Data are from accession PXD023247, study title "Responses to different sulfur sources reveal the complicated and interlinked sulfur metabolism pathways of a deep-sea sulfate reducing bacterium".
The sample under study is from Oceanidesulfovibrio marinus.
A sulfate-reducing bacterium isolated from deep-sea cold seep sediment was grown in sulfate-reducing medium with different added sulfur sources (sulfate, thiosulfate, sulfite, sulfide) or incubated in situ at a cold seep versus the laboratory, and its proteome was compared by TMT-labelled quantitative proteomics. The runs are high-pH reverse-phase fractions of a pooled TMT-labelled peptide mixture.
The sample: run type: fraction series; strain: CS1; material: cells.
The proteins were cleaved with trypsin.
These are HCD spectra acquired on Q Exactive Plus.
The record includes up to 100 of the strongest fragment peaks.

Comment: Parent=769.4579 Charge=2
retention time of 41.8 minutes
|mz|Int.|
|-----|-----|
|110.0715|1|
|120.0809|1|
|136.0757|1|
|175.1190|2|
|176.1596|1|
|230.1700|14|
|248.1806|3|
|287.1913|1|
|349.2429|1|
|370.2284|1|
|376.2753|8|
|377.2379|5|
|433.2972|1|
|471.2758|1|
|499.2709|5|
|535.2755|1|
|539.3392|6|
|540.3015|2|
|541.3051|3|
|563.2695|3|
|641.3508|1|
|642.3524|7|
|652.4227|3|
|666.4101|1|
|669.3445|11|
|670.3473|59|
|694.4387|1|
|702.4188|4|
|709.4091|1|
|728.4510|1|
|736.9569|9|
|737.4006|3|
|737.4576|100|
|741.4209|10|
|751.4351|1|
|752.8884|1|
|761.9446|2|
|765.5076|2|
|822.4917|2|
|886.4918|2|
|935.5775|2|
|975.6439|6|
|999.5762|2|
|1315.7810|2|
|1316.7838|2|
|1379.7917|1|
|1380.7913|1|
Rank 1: [TMT6plex]-GM[Oxidation]EPLLIYK[TMT6plex]
Match probability: 90%
Modifications: a TMT 6/10/11-plex tag on the N-terminus, oxidation on M2 and a TMT 6/10/11-plex tag on K9
Precursor error: +1.4 ppm
Bond coverage: 6 of 8
Protein: ATP-dependent Clp protease ATP-binding subunit ClpX (clpX, A0A6P1ZF81)
Location: 402-410
Species: Oceanidesulfovibrio marinus
Residues whose order the peaks leave open: M2-E3, P4-L5
Annotation: 136.0757 imm. Y, 230.1700 whole tag, 287.1913 b1, 370.2284 b2-CH4SO, 376.2753 y1, 499.2709 b3-CH4SO, 535.2755 a3, 539.3392 y2, 563.2695 b3, 652.4227 y3, 709.4091 b5-CH4SO, 737.4576 p-CH4SO++, 765.5076 y4, 822.4917 b6-CH4SO, 886.4918 b6, 935.5775 b7-CH4SO, 975.6439 y6, 999.5762 b7